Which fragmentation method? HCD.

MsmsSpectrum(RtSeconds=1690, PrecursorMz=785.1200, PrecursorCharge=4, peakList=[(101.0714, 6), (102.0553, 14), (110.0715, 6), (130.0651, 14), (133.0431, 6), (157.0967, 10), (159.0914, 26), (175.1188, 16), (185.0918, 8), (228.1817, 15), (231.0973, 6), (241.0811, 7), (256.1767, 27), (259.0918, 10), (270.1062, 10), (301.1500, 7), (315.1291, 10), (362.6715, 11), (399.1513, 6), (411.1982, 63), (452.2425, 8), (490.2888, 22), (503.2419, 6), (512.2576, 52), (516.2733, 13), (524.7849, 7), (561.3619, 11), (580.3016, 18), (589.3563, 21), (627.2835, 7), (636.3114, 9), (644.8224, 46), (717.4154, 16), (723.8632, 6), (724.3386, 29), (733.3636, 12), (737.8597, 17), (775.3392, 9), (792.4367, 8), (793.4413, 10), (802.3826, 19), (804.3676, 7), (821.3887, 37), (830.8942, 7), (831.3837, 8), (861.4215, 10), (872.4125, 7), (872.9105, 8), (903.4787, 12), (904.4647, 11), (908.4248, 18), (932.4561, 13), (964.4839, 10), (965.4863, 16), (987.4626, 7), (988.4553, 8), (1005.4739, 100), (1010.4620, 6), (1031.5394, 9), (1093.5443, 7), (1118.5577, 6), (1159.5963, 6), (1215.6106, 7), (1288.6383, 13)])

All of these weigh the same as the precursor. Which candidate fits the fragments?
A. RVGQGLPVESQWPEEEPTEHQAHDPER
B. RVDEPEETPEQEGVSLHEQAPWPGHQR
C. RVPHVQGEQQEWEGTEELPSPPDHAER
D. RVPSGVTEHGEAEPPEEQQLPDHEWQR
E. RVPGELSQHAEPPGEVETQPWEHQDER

(C)

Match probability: 0.99
Peak identities: y9 at 1005.47, y7²⁺ at 411.20, y4 at 512.26, b11²⁺ at 644.82, y7 at 821.39, y6 at 724.34, b2 at 256.18, imm. W at 159.09, b4 at 490.29, b5 at 589.36, b13²⁺ at 802.38, y8 at 908.42, b10²⁺ at 580.30, b12²⁺ at 737.86, b6 at 717.42, y1 at 175.12, a2 at 228.18, imm. E at 102.06, b9²⁺ at 516.27, b11 at 1288.64, b8 at 903.48, y6²⁺ at 362.67, a5 at 561.36, int. QGE at 315.13, int. PS-CO at 157.10, int. EE at 259.09, b9 at 1031.54, b11-NH3²⁺ at 636.31, b15-NH3²⁺ at 872.91, b26³⁺ at 988.46, b8²⁺ at 452.24, int. PS at 185.09, int. EE-H2O at 241.08, y9-H2O at 987.46, b14²⁺ at 830.89, y7-NH3 at 804.37, b15-H2O²⁺ at 872.41, y5 at 627.28, int. TE at 231.10, imm. H at 110.07, b17²⁺ at 1010.46, y9²⁺ at 503.24, b10 at 1159.60, y10 at 1118.56, imm. Q at 101.07